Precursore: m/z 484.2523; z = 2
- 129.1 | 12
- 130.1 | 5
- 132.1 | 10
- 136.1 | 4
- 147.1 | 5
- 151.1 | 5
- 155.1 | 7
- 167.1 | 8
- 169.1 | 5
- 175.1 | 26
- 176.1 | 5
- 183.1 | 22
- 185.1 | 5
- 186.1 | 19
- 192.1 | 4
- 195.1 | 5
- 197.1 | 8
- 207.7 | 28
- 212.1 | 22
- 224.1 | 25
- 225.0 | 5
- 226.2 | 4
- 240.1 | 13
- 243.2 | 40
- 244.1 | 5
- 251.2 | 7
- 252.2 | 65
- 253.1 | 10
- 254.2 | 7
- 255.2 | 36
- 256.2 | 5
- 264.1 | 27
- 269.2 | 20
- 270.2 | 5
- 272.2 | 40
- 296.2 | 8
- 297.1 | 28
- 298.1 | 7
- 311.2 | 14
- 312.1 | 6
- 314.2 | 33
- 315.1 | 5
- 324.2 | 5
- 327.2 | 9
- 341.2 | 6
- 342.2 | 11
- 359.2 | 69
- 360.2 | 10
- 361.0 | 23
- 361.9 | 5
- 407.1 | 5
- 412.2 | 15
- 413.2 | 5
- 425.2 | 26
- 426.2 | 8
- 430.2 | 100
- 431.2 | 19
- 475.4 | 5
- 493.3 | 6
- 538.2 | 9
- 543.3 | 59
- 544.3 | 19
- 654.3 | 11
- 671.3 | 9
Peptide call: (-nh3)-QAGGQLASPR
Estimated confidence: high
Chemical formula: C40H66N14O14
Theoretical neutral mass: 966.4883 Da
Precursor mass error: +1.8 ppm
Share of listed intensity explained: 55%
Taxon: Mus musculus
Precursor neutral mass: 966.490 Da
Peak identities:
155.1  a2+
175.1  y1+
183.1  b2+
212.1  a3+
240.1  b3+
255.2  y2-NH3+
269.2  a4+
272.2  y2+
297.1  b4+
341.2  y3-H2O+
342.2  y3-NH3+
359.2  y3+
360.2  y3+ isotope
407.1  b5-H2O+
412.2  y4-H2O+
425.2  b5+
426.2  b5+ isotope
430.2  y4+
431.2  y4+ isotope
538.2  b6+
543.3  y5+
544.3  y5+ isotope
671.3  y6+

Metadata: Organism(s): Mus musculus. For these measurements the instrument was Orbitrap Fusion Lumos. Expect fragment mass errors of up to 0.5 m/z.